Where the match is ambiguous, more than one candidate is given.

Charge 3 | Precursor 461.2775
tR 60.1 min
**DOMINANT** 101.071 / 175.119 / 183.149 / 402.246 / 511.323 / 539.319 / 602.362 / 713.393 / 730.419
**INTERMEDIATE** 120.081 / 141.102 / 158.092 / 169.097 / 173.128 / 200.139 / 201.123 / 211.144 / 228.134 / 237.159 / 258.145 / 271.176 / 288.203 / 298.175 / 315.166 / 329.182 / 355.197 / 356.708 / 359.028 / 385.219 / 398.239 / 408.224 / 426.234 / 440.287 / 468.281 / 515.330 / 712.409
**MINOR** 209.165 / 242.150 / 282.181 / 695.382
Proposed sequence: APISGIIQSINLR [0.99]
Calculated monoisotopic mass: 1380.8089 Da
Precursor mass error: +1.3 ppm
Backbone bonds with an ion: 10 of 12
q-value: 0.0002
Observed mass: 1380.811 Da
Order taken from the database: A1-P2, S4-G5
Peak annotations:
y1 175.119
y2 288.203
y3 402.246
y4 515.330
y5 602.362
y6 730.419
b2 169.097
b3 282.181
b5 426.234
b6 539.319
y1-NH3 158.092
y2-NH3 271.176
y3-NH3 385.219
y6-H2O 712.409
y6-NH3 713.393
y6-H2O++ 356.708
b5-H2O 408.224
a2 141.102
a5 398.239
a6 511.323
internal IS-CO 173.128
internal PI-CO 183.149
internal IN-CO 200.139
internal IS 201.123
internal PI 211.144
internal IN 228.134
internal IQ 242.150
internal ISG 258.145
internal PIS 298.175
internal SIN 315.166
internal IQS 329.182
internal PISG 355.197
internal PISGI 468.281
immonium Q 101.071

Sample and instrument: Biological source: Synechococcus elongatus PCC 7942 = FACHB-805. Isolated thylakoid membranes digested in-solution with trypsin (Rapigest, ammonium bicarbonate), C18 StageTip desalting; nanoLC-MS/MS on a Q Exactive in data-dependent top-10 mode; label-free quantification in Progenesis QI. Recorded for this sample: strain: PCC 7942; material: isolated thylakoid membranes; genotype: wild type; medium: BG11; treatment: growth light (40 µmol photons m-2 s-1); time: 14 days. The peptides result from digestion with trypsin. Spectra were acquired on Q Exactive.